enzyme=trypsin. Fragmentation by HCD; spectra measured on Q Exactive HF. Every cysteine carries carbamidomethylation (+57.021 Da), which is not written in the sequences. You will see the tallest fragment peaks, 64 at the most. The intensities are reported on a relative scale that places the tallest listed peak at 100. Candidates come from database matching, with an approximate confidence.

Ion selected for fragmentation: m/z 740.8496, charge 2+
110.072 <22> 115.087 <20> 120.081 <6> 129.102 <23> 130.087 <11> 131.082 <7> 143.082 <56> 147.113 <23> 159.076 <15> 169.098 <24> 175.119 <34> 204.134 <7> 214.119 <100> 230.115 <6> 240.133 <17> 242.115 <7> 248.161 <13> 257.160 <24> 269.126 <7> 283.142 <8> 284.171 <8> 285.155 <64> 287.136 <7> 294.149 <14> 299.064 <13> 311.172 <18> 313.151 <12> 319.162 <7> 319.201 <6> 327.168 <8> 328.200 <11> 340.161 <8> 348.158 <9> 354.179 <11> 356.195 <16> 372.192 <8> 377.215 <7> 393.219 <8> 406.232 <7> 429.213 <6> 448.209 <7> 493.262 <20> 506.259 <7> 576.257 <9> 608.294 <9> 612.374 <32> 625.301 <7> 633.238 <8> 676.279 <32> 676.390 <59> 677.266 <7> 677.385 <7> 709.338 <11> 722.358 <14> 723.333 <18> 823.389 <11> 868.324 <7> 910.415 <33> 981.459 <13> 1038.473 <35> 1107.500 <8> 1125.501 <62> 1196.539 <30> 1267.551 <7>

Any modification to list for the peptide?
No.

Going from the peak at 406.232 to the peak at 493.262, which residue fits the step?
The step is 87.030; serine (S) has residue mass 87.032 and matches it.

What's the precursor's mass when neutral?
(m/z − 1.00728) × 2 = 1479.685 Da.

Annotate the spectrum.
147.113 y1
248.161 y2
319.201 y3
406.232 y4
493.262 y5
608.294 y6
709.338 y7
823.389 y8
910.415 y9
981.459 y10
1038.473 y11
1125.501 y12
1196.539 y13
143.082 b2
214.119 b3
285.155 b4
356.195 b5
129.102 y1-H2O
130.087 y1-NH3
1107.500 y12-H2O
115.087 a2
257.160 a4
328.200 a5
131.082 int AS-CO
159.076 int AS
230.115 int AAS
287.136 int AASG

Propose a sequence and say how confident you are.
AAAAASGASNTDSSATK - 99%

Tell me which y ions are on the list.
y1, y2, y3, y4, y5, y6, y7, y8, y9, y10, y11, y12 and y13.

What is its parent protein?
Vesicle-fusing ATPase (nsf-1, Q94392, Caenorhabditis elegans), residues 229 to 245.